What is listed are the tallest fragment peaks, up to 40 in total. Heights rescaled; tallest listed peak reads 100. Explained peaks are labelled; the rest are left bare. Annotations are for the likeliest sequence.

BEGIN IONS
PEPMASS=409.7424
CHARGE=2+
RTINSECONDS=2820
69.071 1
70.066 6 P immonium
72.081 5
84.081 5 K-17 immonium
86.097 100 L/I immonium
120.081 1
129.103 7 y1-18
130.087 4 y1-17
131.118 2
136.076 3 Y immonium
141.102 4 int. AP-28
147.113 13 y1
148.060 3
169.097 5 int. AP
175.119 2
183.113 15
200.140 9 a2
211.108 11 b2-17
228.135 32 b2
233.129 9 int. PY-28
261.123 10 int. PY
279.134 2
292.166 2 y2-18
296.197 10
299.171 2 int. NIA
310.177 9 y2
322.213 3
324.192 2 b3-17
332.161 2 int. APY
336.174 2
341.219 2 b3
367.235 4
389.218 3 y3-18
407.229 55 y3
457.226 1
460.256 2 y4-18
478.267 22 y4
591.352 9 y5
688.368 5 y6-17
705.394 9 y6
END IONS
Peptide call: LNIAPYK (0.99)
PTMs: none
Formula: C39H63N9O10
Monoisotopic mass: 817.4698 Da
Precursor error: +0.6 ppm
Matched intensity: 87%
Taxon: Segatella baroniae

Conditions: Organism: Segatella baroniae B14. Experimental condition: strain: B14; material: cells; medium: M2-B. Digestion: trypsin. Instrument used: Q Exactive HF. Fragmentation used: HCD.